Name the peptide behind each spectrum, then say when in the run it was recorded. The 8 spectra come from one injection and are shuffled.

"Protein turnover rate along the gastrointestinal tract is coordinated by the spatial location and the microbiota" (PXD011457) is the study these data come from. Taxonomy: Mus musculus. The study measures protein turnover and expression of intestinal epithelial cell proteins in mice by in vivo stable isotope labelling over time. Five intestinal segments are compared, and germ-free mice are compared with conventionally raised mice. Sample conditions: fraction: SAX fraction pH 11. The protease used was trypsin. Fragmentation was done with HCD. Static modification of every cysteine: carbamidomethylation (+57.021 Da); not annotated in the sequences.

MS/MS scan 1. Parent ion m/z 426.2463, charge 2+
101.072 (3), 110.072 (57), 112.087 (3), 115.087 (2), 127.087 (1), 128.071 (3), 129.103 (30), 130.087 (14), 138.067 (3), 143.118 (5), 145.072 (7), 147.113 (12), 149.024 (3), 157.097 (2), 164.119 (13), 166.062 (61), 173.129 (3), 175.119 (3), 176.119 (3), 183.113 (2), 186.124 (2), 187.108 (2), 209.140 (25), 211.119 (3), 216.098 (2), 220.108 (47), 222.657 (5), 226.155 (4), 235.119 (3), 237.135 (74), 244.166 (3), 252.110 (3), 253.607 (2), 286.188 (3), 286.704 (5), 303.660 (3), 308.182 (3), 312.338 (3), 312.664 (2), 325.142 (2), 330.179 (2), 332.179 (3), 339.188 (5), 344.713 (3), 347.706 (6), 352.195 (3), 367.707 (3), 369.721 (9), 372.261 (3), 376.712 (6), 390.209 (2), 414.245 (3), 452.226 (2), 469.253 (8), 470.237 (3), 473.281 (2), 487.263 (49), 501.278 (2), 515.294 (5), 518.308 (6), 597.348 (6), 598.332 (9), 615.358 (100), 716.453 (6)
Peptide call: VHPSQRK
Posterior probability: 0.98
Fragment matches: y5 = 615.358, b2 = 237.135, Imm-H = 110.072, y1-H2O = 129.103, a2 = 209.140, y1-NH3 = 130.087, y1 = 147.113, y5-NH3 = 598.332, internal PSQR = 469.253, y5-H2O = 597.348, y4 = 518.308, y6++ = 376.712, y6-H2O++ = 367.707, y5++ = 308.182, y3-NH3 = 414.245, Imm-R-NH3 = 112.087, internal HP = 235.119, Imm-Q = 101.072, y2-NH3 = 286.188, y4-NH3 = 501.278, internal SQ = 216.098
tR = 0.2 min

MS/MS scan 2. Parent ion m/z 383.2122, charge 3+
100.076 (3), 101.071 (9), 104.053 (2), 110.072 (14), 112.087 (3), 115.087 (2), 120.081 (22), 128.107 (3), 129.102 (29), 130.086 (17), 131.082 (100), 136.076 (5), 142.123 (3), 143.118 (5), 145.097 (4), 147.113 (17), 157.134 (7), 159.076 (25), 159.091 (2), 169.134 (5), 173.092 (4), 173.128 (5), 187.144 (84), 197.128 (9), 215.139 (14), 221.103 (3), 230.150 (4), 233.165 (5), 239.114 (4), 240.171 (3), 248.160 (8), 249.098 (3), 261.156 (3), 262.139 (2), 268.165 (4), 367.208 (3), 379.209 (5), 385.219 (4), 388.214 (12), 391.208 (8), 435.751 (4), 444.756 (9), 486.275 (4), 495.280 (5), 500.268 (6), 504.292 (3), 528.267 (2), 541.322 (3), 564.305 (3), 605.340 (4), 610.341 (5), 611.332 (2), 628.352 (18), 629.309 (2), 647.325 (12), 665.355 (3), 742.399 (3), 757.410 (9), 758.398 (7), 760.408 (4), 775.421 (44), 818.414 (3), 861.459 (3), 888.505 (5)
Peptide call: SATLFSRHTK
Posterior probability: 0.99
Fragment matches: a2 = 131.082, internal TL-CO = 187.144, y6 = 775.421, y1-H2O = 129.102, b2 = 159.076, Imm-F = 120.081, y5 = 628.352, y1 = 147.113, y1-NH3 = 130.086, internal TL = 215.139, Imm-H = 110.072, y6++ = 388.214, internal TL-H2O = 197.128, y6-H2O = 757.410, y7++ = 444.756, y2 = 248.160, internal FSR = 391.208, y6-NH3 = 758.398, y7 = 888.505, y6-H2O++ = 379.209, y8++ = 495.280, y5-H2O = 610.341, internal AT = 173.092, y3 = 385.219, internal HT = 239.114, internal AT-CO = 145.097, y2-H2O = 230.150, y7-H2O++ = 435.751, y8-H2O++ = 486.275, y3-H2O = 367.208, Imm-R-NH3 = 112.087, internal LFSR = 504.292, internal HT-H2O = 221.103, y4 = 541.322, internal FSRH = 528.267, y5-NH3 = 611.332
tR = 13.4 min

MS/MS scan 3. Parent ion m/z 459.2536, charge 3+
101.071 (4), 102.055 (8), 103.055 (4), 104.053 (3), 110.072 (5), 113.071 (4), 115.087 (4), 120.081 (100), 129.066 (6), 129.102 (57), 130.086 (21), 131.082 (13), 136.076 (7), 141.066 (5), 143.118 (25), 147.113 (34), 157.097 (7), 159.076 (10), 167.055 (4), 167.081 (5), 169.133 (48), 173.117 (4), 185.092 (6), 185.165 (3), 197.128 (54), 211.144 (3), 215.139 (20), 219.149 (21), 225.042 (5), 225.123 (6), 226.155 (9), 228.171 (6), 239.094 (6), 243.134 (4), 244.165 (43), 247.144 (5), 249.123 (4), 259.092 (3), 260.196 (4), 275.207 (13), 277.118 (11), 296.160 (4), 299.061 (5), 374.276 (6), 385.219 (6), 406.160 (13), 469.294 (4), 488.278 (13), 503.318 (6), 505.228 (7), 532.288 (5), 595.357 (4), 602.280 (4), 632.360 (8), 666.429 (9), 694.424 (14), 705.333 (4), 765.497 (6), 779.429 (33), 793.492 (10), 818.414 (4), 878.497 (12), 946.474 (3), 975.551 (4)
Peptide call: ELASPVFEEVKK
Posterior probability: 0.99
Fragment matches: Imm-F = 120.081, y1-H2O = 129.102, y1 = 147.113, y6 = 779.429, y1-NH3 = 130.086, a2 = 215.139, y8++ = 488.278, y2 = 275.207, internal FEE = 406.160, y7 = 878.497, y5 = 632.360, a1 = 102.055, internal VFEE = 505.228, b2-H2O = 225.123, y3 = 374.276, y4 = 503.318, y8 = 975.551, b2 = 243.134, internal PVFEE = 602.280, b3-H2O = 296.160
tR = 66.1 min

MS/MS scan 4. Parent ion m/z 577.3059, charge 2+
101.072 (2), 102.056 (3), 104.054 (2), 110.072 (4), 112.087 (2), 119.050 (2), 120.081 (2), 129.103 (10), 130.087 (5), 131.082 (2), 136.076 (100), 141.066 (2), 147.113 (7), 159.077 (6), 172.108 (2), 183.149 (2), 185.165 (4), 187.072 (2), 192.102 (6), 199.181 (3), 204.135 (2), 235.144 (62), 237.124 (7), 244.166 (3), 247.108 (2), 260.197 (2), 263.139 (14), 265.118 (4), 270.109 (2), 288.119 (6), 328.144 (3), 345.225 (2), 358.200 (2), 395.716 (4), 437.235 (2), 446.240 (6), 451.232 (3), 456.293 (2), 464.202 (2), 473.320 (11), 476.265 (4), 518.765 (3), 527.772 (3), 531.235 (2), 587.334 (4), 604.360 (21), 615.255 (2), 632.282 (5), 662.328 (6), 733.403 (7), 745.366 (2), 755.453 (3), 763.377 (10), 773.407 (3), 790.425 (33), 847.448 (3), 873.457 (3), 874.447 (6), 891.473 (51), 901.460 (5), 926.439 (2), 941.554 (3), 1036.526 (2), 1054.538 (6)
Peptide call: VYTGEMGRLK
Posterior probability: 0.99
Fragment matches: Imm-Y = 136.076, a2 = 235.144, y8 = 891.473, y7 = 790.425, y5 = 604.360, b2 = 263.139, y4 = 473.320, y1-H2O = 129.103, y6 = 733.403, y1 = 147.113, internal YT-CO = 237.124, internal TG = 159.077, y8++ = 446.240, y8-NH3 = 874.447, y9 = 1054.538, internal TGE = 288.119, y1-NH3 = 130.087, internal YT = 265.118, y5-NH3 = 587.334, y7++ = 395.716, y8-H2O = 873.457, Imm-E = 102.056, y9-H2O++ = 518.765, y9++ = 527.772, internal TG-CO = 131.082, y2 = 260.197, y6-H2O++ = 358.200, y9-H2O = 1036.526, Imm-M = 104.054, y8-H2O++ = 437.235, internal GE = 187.072, internal TGE-H2O = 270.109, internal TG-H2O = 141.066, y4-NH3 = 456.293, Imm-R-NH3 = 112.087, internal YT-H2O = 247.108
tR = 36.9 min

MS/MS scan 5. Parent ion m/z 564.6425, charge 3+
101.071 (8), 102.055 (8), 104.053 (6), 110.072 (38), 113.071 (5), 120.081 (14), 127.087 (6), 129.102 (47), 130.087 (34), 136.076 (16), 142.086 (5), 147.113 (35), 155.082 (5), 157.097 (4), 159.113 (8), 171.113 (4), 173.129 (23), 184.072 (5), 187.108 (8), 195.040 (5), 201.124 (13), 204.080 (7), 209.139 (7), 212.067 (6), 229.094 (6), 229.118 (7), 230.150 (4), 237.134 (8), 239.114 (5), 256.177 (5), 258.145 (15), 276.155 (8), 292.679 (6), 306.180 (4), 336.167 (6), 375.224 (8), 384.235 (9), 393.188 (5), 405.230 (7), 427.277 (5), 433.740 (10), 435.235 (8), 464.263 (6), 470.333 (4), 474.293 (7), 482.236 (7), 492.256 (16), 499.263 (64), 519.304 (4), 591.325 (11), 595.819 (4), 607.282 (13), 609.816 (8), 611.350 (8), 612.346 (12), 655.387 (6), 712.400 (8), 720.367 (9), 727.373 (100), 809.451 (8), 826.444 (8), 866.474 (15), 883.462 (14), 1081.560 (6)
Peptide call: RVQDIDVGPTHVVEK
Posterior probability: 0.99
Fragment matches: b6 = 727.373, b4 = 499.263, y1-H2O = 129.102, Imm-H = 110.072, y1 = 147.113, y1-NH3 = 130.087, y8 = 866.474, y2-H2O = 258.145, b2-NH3++ = 120.081, b8 = 883.462, internal DI-CO = 201.124, b5 = 612.346, y8++ = 433.740, b3 = 384.235, y3 = 375.224, y7 = 809.451, y6 = 712.400, b11++ = 609.816, internal HV = 237.134, Imm-E = 102.055, y2 = 276.155, Imm-Q = 101.071, internal PTHV = 435.235, y5 = 611.350, b7 = 826.444, y7++ = 405.230, b4-NH3 = 482.236, internal DI = 229.118, internal HV-CO = 209.139, y4 = 474.293, internal PTH = 336.167, b10 = 1081.560, internal GP-CO = 127.087, b2 = 256.177, internal GP = 155.082, internal GPTH = 393.188, internal TH = 239.114, internal VG = 157.097, y5++ = 306.180
tR = 45.5 min

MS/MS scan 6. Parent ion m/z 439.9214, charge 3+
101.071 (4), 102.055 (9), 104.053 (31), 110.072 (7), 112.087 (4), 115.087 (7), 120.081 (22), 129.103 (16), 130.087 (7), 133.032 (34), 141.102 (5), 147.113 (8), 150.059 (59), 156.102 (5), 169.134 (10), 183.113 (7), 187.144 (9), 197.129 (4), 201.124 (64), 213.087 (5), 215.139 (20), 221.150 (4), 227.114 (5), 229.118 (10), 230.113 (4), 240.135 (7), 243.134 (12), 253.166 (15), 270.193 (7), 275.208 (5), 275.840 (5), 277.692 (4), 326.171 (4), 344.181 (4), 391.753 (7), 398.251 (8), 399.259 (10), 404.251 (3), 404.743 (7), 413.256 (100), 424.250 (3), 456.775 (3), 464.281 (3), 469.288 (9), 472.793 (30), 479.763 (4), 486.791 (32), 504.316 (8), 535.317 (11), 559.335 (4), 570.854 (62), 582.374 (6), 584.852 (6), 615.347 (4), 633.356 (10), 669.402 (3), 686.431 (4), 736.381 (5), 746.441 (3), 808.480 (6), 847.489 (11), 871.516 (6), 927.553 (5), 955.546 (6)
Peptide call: LRQALSRFPVM
Posterior probability: 0.99
Fragment matches: b7++ = 413.256, internal LS = 201.124, y1 = 150.059, b8++ = 486.791, Imm-M = 104.053, Imm-F = 120.081, b2-NH3 = 253.166, b9++ = 535.317, internal PV-CO = 169.134, b4 = 469.288, b3 = 398.251, internal LS-H2O = 183.113, b2 = 270.193, b7-NH3++ = 404.743, b10++ = 584.852, b7-NH3 = 808.480, b8-NH3 = 955.546, b5 = 582.374, y6 = 736.381, Imm-R-NH3 = 112.087, internal PV = 197.129, Imm-Q = 101.071, b6 = 669.402, b7-H2O++ = 404.251
tR = 82.1 min

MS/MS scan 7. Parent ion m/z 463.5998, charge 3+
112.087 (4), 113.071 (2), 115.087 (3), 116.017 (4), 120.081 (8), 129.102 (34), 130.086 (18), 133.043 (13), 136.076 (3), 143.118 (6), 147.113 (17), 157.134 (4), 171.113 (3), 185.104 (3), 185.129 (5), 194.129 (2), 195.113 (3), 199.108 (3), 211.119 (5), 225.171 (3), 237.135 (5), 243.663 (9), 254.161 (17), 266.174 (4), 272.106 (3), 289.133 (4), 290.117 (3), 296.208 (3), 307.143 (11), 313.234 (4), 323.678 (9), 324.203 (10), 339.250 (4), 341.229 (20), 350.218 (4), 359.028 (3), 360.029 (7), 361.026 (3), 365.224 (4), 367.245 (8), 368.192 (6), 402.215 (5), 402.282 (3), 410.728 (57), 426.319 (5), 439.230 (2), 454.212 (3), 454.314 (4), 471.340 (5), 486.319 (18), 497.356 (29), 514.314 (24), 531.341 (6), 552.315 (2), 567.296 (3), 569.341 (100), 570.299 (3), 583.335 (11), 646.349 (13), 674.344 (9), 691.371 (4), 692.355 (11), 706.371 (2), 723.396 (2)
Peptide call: LARLDPRLFCK
Posterior probability: 0.99
Fragment matches: b5 = 569.341, y6++ = 410.728, y1-H2O = 129.102, internal PRLF = 514.314, b3 = 341.229, y1-NH3 = 130.086, y1 = 147.113, internal PR = 254.161, Imm-C(cam) = 133.043, y2 = 307.143, b3-NH3 = 324.203, internal PRLFC = 674.344, internal PRL = 367.245, Imm-F = 120.081, y6-NH3++ = 402.215, b2 = 185.129, a4 = 426.319, b4 = 454.314, y2-H2O = 289.133, Imm-R-NH3 = 112.087, a2 = 157.134, a3 = 313.234, y3 = 454.212, y2-NH3 = 290.117, y4 = 567.296, b5-NH3 = 552.315, y5 = 723.396, y5-NH3 = 706.371
tR = 73.2 min

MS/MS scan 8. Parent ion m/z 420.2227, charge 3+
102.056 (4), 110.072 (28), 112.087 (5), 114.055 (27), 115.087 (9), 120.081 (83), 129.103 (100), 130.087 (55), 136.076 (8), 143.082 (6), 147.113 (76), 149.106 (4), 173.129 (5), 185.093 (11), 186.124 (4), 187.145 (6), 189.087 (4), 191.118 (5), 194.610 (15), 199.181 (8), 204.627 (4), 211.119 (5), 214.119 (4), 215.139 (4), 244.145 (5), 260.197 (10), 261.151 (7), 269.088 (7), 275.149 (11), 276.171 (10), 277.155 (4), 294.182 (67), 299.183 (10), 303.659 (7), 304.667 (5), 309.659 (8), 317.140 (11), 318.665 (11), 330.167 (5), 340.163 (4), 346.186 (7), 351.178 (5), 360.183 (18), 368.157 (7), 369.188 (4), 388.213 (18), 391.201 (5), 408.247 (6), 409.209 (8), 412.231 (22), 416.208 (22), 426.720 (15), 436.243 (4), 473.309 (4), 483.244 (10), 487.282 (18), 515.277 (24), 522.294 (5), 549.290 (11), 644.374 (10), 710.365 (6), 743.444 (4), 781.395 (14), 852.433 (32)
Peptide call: [Acetyl]-AAARHSTLDFK
Posterior probability: 0.99
Fragment matches: y1-H2O = 129.103, Imm-F = 120.081, y1 = 147.113, y2 = 294.182, y1-NH3 = 130.087, Imm-H = 110.072, b1 = 114.055, b4 = 412.231, b7-H2O++ = 360.183, b5++ = 275.149, b5 = 549.290, b2 = 185.093, b6++ = 318.665, y2-H2O = 276.171, internal AAR = 299.183, b9++ = 483.244, internal AA-CO = 115.087, b6-H2O++ = 309.659, y3 = 409.209, y5-NH3++ = 303.659, internal TL-CO = 187.145, internal AA = 143.082, y3-H2O = 391.201, y4 = 522.294, Imm-R-NH3 = 112.087, internal TLD = 330.167, internal TL = 215.139, internal ST = 189.087, y2-NH3 = 277.155, b7++ = 369.188, internal AARH = 436.243
tR = 36.9 min